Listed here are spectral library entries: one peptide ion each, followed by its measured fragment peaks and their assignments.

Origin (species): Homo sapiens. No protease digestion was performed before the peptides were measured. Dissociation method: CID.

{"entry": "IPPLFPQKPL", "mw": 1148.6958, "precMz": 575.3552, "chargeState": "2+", "masses": [178.240, 178.250, 211.145, 229.154, 323.507, 421.282, 455.268, 456.293, 458.161, 470.288, 486.708, 495.772, 500.706, 509.774, 518.813, 529.814, 543.321, 544.349, 544.873, 556.858, 557.315, 557.733, 582.361, 584.801, 584.959, 592.794, 593.847, 601.766, 606.234, 635.300, 729.430, 793.463, 834.507, 902.342, 905.551, 921.557, 939.566, 967.505, 1028.844, 1054.589], "heights": [120, 239, 61, 126, 82, 100, 72, 83, 61, 171, 62, 75, 65, 112, 999, 62, 122, 110, 68, 79, 65, 71, 80, 62, 62, 77, 65, 66, 76, 77, 203, 69, 173, 65, 70, 239, 603, 76, 63, 62], "ann": ["", "", "b2", "y2", "", "b4", "int. PPLF", "", "", "y8++", "", "", "", "", "y9++", "", "", "", "", "", "", "", "y5", "", "", "", "", "", "", "", "y6", "b7", "", "", "", "b8", "y8", "", "", ""]}
Posterior probability: 99%

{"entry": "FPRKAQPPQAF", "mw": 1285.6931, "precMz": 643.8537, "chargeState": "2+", "masses": [178.249, 383.220, 394.210, 462.234, 480.790, 481.292, 503.787, 505.798, 517.284, 519.243, 521.792, 525.796, 529.325, 547.320, 550.243, 552.803, 559.288, 561.315, 570.318, 586.827, 600.360, 611.792, 620.314, 620.754, 625.322, 625.672, 625.852, 626.306, 629.803, 652.280, 661.760, 669.336, 711.400, 728.422, 728.499, 765.645, 825.479, 886.475, 911.698, 1258.111], "heights": [118, 39, 31, 34, 40, 186, 38, 50, 52, 30, 34, 261, 42, 59, 30, 126, 857, 627, 65, 43, 36, 32, 50, 33, 97, 42, 63, 32, 34, 34, 35, 32, 44, 999, 33, 30, 81, 57, 29, 31], "ann": ["", "b3-H2O", "int. AQPP", "y4", "", "", "", "", "b9-NH3++", "", "y9++", "b9++", "b4", "", "", "b10-NH3++", "y5", "b10++", "y10++", "", "b5", "", "", "", "", "", "", "", "", "", "", "", "b6-NH3", "b6", "", "", "b7", "y8", "", ""]}
Posterior probability: 99%

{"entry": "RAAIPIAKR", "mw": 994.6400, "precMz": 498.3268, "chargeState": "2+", "masses": [151.132, 175.119, 178.246, 183.124, 305.176, 356.714, 387.706, 396.712, 405.217, 407.175, 407.673, 412.266, 432.232, 441.749, 453.718, 457.203, 462.199, 470.708, 471.803, 472.287, 480.320, 480.813, 481.300, 482.717, 515.869, 524.244, 533.296, 534.300, 584.386, 594.406, 609.347, 622.404, 693.443, 747.461, 768.509, 804.509, 809.430, 821.536, 839.550, 936.599], "heights": [231, 311, 218, 63, 54, 209, 64, 72, 139, 91, 101, 63, 496, 116, 101, 62, 52, 167, 75, 207, 52, 52, 192, 52, 106, 69, 60, 62, 229, 55, 119, 99, 175, 70, 92, 209, 59, 999, 203, 130], "ann": ["", "y1", "", "", "", "", "", "", "", "", "", "b4", "", "", "", "", "", "", "", "", "", "", "", "", "", "", "", "", "y5", "a6", "", "b6", "b7", "", "y7", "b8-NH3", "", "b8", "y8", ""]}
Posterior probability: 99%